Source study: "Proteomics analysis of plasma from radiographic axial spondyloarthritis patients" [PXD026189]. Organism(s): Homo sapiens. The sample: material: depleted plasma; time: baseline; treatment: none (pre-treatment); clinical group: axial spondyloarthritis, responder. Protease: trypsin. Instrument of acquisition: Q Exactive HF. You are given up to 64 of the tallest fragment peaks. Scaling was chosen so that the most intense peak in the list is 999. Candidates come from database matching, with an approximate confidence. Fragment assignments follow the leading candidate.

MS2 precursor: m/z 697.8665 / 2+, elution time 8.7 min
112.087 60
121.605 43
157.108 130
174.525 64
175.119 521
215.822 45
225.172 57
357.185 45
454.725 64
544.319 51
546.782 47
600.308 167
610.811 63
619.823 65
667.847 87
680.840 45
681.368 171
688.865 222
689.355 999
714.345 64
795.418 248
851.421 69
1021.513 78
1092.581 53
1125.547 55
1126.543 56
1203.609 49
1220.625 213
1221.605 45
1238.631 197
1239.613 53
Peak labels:
689.355,precursor-NH3 2+
175.119,y1
795.418,y7
688.865,precursor-H2O 2+
1220.625,b11
1238.631,y11
681.368,y6
600.308,b5
157.108,y1-H2O
1021.513,b9
851.421,b7
619.823,y11 2+
714.345,b6
454.725,b8 2+
610.811,b11 2+
112.087,imm. R-NH3
1126.543,y10 iso1
1125.547,y10
544.319,y5
1203.609,b11-NH3
546.782,b10 2+
1221.605,y11-NH3
357.185,y3-NH3
Sequence: RLSNENHGIAQR (firm, 99%)
Calculated mass: 1393.7175 Da
Mass error: +0.7 ppm
Bonds covered: 9 of 11
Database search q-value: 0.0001
Protein: Inter-alpha-trypsin inhibitor heavy chain H2 (ITIH2, P19823)
Location: 464-475
Precursor neutral mass: 1393.718 Da
Stretches of unproven order: S3-E5